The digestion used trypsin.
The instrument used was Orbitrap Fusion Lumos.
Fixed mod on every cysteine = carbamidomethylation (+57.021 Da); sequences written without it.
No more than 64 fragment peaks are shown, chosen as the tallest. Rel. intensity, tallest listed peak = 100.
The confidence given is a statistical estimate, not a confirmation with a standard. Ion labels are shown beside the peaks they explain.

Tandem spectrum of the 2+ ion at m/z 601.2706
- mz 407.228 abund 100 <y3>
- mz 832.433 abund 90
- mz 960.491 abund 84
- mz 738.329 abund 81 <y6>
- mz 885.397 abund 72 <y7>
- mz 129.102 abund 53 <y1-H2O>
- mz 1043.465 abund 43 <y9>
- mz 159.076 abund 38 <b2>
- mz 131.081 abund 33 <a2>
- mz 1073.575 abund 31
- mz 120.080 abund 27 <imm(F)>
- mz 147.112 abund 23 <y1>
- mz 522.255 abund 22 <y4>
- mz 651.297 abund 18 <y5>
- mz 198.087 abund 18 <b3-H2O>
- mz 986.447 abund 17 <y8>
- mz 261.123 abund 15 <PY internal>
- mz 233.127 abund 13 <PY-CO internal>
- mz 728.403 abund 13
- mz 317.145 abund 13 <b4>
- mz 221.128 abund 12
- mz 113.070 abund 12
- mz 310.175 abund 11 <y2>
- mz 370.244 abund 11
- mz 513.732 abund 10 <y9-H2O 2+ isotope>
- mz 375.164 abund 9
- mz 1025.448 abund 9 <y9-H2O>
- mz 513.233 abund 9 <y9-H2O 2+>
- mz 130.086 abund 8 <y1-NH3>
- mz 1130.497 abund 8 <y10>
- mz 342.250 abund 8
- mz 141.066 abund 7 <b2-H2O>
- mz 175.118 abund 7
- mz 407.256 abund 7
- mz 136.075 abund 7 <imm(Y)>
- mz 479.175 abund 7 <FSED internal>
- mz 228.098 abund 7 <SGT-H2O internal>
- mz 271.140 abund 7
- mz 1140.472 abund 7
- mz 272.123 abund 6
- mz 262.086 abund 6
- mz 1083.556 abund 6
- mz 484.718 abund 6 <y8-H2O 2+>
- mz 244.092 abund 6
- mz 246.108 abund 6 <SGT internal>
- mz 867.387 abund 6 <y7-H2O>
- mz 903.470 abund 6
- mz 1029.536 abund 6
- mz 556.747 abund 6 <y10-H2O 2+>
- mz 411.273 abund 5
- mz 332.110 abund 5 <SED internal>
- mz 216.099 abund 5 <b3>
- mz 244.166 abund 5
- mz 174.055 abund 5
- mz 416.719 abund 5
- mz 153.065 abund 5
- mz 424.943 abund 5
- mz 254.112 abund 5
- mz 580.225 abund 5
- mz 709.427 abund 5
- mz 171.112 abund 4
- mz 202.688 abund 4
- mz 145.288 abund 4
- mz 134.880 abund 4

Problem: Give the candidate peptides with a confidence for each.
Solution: ASGTFSEDPYK
Estimated confidence: 99%
Close rivals: n/a

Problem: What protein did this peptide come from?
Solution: Uridine phosphorylase (Fjoh_2837, A5FG12), residues 263 to 273.

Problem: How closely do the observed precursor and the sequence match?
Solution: Taking 601.2722 as the calculated m/z, the error equals -2.7 ppm.

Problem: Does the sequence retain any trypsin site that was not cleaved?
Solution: The peptide contains none.

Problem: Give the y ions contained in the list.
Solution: y1, y2, y3, y4, y5, y6, y7, y8, y9 and y10.